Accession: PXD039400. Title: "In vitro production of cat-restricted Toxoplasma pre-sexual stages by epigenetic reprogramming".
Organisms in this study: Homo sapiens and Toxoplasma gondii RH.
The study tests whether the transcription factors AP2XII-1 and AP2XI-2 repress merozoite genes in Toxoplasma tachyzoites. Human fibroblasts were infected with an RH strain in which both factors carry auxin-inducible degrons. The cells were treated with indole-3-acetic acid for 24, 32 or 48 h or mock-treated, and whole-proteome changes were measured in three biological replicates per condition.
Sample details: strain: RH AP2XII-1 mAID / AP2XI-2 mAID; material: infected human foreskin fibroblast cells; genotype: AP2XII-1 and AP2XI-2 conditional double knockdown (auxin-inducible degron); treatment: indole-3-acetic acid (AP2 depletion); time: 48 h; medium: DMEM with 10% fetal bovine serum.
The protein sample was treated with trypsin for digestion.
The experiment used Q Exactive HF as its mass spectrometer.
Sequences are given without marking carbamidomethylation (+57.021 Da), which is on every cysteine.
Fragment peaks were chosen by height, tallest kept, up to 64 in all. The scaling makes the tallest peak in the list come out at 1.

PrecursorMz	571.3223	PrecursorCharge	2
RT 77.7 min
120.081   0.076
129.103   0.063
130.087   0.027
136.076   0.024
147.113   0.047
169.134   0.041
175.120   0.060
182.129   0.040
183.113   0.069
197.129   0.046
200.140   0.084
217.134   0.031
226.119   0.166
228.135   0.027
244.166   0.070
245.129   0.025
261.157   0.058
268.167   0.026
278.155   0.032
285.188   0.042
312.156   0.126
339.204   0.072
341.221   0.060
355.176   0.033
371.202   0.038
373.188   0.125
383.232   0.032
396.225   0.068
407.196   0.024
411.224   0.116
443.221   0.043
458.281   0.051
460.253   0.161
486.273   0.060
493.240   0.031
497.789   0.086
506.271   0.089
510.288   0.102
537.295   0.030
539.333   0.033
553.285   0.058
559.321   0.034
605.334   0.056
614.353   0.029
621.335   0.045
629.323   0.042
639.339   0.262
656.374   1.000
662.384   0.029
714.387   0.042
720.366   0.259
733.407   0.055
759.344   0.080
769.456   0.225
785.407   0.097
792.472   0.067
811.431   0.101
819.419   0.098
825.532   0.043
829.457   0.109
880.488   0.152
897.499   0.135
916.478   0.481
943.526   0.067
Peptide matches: {"FPQIPVAQNK": 0.99}
Modified residues: none; Precursor error: +0.8 ppm; Matched intensity: 45%; Cleavages seen: 8 of 9; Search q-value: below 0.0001; Neutral mass: 1140.630 Da; Order not shown by the fragments: A7-Q8
Peaks accounted for: 120.081 -> Imm-F, 129.103 -> y1-18, 130.087 -> y1-17, 147.113 -> y1, 169.134 -> PV-28 internal, 197.129 -> PV internal, 217.134 -> a2, 226.119 -> PQ internal, 245.129 -> b2, 261.157 -> y2, 268.167 -> PVA internal, 339.204 -> PQI internal, 355.176 -> b3-18, 371.202 -> y3-18, 373.188 -> b3, 396.225 -> PVAQ internal, 458.281 -> a4, 460.253 -> y4, 486.273 -> b4, 497.789 -> y9(2+), 559.321 -> y5, 656.374 -> y6, 769.456 -> y7, 880.488 -> y8-17